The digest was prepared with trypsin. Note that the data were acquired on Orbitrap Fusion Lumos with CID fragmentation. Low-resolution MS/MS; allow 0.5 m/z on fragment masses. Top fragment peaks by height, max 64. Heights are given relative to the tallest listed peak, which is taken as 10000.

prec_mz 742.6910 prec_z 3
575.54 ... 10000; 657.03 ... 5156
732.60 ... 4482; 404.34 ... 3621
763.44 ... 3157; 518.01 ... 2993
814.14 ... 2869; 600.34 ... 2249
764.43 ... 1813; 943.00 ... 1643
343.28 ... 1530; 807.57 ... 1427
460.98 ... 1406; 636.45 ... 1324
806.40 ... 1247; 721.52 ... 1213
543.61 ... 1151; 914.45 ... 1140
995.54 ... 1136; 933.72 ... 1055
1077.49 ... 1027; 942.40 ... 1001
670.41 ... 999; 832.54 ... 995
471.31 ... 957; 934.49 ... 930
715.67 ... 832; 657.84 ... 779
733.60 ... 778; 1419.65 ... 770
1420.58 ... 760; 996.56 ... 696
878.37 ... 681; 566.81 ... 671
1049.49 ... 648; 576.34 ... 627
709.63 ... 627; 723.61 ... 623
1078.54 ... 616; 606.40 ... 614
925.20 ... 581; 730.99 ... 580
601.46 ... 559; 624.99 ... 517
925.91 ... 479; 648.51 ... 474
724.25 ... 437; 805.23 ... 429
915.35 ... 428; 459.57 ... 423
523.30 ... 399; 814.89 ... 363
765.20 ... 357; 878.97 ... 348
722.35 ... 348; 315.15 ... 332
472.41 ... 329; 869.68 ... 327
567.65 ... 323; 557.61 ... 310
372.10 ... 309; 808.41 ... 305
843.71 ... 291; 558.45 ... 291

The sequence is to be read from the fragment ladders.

The precursor ion (m/z 742.6910, charge 3+) has a neutral mass of 2225.051 Da.

Beginning at water plus a proton (19.018), read the y ions from the C-terminus:
y2 523.30: +504.28 = perhaps F + K(+229.16), or K(+229.16) + M(+15.99) (order unknown)
y3 670.41: +147.11 = F
y4 807.57: +137.16 = H
The gap from the last y ion to the whole peptide (MH+) is 1418.49, which corresponds to a gap that this step does not resolve

b-ion ladder, read starting at the N-terminus, from a single proton (1.007):
b1 343.28: +342.27 = L/I with the terminal +229.16
b2 471.31: +128.03 = Q
b3 600.34: +129.03 = E
b4 763.44: +163.10 = Y
b? 914.45: +151.01 = a gap that this step does not resolve
b? 1077.49: +163.04 = Y
b? 1419.65: +342.16 = perhaps R + W (order unknown)

Partial sequence: [+229.1629]-LQEY[151.01]Y[342.16]HF[504.28]. L = Leu or Ile.

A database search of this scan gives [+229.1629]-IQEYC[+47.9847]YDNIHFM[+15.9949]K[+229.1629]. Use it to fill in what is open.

151.01 = C[+47.9847] (calculated 150.994)
342.16 = DNI (calculated 342.154)
504.28 = M[+15.9949]K[+229.1629] (calculated 504.293)
The whole peptide comes to 2225.054 Da, against 2225.051 measured.

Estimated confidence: high
Annotated peaks: [(343.28, "b1"), (404.34, "y4^2+"), (460.98, "y5^2+"), (471.31, "b2"), (472.41, "b2 iso1"), (518.01, "y6^2+"), (523.30, "y2"), (575.54, "y7^2+"), (600.34, "b3"), (601.46, "b3 iso1"), (657.03, "y8^2+"), (670.41, "y3"), (732.60, "y9^2+"), (763.44, "b4"), (764.43, "b4 iso1"), (807.57, "y4"), (808.41, "y4 iso1"), (814.14, "y10^2+"), (878.37, "y11^2+"), (914.45, "b5"), (915.35, "b5 iso1"), (925.91, "b12^2+"), (942.40, "y12^2+"), (1077.49, "b6"), (1078.54, "b6 iso1"), (1419.65, "b9"), (1420.58, "b9 iso1")]